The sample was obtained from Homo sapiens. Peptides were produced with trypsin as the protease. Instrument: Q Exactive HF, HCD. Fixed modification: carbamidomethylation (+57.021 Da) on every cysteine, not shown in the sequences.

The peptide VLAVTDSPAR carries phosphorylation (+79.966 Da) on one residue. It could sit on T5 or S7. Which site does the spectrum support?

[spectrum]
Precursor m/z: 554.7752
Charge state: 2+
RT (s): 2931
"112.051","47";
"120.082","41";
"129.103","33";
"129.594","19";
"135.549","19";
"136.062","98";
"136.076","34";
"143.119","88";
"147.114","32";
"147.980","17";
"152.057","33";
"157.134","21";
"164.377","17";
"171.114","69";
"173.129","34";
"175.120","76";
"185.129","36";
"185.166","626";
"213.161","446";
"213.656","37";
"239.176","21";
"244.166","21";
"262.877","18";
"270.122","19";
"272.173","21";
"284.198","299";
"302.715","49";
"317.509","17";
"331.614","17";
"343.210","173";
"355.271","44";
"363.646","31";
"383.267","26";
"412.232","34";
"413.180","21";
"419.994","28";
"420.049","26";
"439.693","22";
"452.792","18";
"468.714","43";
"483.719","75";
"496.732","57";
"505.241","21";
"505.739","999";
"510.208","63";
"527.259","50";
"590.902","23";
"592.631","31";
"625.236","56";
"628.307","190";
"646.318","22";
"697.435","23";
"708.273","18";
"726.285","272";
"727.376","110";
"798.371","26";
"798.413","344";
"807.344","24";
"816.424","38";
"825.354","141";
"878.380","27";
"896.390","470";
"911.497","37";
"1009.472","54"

S7 bears the modification, and the peptide is VLAVTDS[Phospho]PAR. y4 at 510.208 and y5 at 625.236 can be matched with the modification on S7, but not with it on T5.

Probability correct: 0.99
Ion assignments: 175.120 y1, 343.210 y3, 510.208 y4, 625.236 y5, 726.285 y6, 363.646 y6^2, 825.354 y7, 413.180 y7^2, 896.390 y8, 1009.472 y9, 505.241 y9^2, 213.161 b2, 284.198 b3, 383.267 b4, 412.232 y4-H3PO4, 527.259 y5-H3PO4, 628.307 y6-H3PO4, 708.273 y6-H2O, 727.376 y7-H3PO4, 807.344 y7-H2O, 798.413 y8-H3PO4, 878.380 y8-H2O, 439.693 y8-H2O^2, 911.497 y9-H3PO4, 496.732 y9-NH3^2, 185.166 a2, 355.271 a4, 143.119 internal AV-CO, 157.134 internal LA-CO, 171.114 internal AV, 185.129 internal LA